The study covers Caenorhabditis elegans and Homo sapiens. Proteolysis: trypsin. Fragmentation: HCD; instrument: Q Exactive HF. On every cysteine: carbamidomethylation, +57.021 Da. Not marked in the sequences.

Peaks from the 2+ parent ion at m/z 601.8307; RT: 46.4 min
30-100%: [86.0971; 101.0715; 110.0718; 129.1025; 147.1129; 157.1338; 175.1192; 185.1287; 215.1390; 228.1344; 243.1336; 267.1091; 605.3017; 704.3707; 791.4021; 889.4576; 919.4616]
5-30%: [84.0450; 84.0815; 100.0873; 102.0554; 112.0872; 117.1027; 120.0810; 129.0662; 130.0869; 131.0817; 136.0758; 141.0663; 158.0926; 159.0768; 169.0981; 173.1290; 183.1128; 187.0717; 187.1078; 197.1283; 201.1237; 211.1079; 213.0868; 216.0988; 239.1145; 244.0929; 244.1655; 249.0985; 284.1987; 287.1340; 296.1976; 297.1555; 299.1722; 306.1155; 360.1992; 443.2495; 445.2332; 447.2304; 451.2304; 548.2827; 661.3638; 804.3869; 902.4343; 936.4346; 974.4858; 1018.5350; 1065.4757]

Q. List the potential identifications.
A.
1. ALVQSVGTGASGR, 99%

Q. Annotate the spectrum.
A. [(84.0450, "imm. Q-NH3"), (86.0971, "imm. L/I"), (101.0715, "imm. Q"), (112.0872, "imm. R-NH3"), (157.1338, "a2"), (158.0926, "y1-NH3"), (175.1192, "y1"), (185.1287, "b2"), (216.0988, "internal-GTG"), (284.1987, "b3"), (287.1340, "internal-GTGA"), (447.2304, "y5"), (451.2304, "y10-H2O 2+"), (548.2827, "y6"), (605.3017, "y7"), (704.3707, "y8"), (791.4021, "y9"), (902.4343, "y10-NH3"), (919.4616, "y10"), (1018.5350, "y11")]

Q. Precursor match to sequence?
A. That is an error of +4.4 ppm, since the calculated m/z is 601.8280.